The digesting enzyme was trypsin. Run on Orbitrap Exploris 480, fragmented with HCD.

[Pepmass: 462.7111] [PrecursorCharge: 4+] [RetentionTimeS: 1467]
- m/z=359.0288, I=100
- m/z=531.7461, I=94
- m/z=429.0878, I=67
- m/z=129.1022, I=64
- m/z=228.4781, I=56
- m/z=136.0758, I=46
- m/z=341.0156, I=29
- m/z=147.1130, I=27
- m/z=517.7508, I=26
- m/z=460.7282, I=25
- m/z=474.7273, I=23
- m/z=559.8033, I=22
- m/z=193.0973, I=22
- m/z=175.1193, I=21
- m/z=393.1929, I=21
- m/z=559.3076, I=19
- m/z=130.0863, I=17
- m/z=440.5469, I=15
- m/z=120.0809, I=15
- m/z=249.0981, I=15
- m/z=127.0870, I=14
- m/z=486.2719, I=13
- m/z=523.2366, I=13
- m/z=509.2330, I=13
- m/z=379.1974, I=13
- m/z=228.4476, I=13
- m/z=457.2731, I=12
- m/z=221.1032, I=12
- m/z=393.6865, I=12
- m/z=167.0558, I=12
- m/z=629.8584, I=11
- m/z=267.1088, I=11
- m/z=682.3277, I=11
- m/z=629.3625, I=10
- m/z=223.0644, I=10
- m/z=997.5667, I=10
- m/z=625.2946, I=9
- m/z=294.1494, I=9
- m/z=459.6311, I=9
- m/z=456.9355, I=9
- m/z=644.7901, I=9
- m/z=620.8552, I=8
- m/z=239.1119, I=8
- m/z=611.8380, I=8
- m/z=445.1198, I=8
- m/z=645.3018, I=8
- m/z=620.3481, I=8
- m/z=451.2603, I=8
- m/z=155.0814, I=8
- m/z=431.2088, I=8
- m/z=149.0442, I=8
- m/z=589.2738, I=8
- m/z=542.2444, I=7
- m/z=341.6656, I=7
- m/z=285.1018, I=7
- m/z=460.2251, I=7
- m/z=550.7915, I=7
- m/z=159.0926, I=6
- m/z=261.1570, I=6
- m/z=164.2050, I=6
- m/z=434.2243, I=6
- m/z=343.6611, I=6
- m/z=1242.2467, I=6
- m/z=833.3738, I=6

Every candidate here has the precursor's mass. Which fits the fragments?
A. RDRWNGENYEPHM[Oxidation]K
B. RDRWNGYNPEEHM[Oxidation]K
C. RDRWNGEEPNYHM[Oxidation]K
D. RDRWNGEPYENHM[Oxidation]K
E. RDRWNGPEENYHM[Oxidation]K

(B)

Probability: 99%
Annotated peaks:
b8(2+) 531.7461
y1-H2O 129.1022
Imm-Y 136.0758
y1 147.1130
b7(2+) 474.7273
b6(2+) 393.1929
y1-NH3 130.0863
b8-NH3(2+) 523.2366
y5-CH4SO 625.2946
y2 294.1494
b10(2+) 644.7901
y3 431.2088
y4-H2O 542.2444
Imm-W 159.0926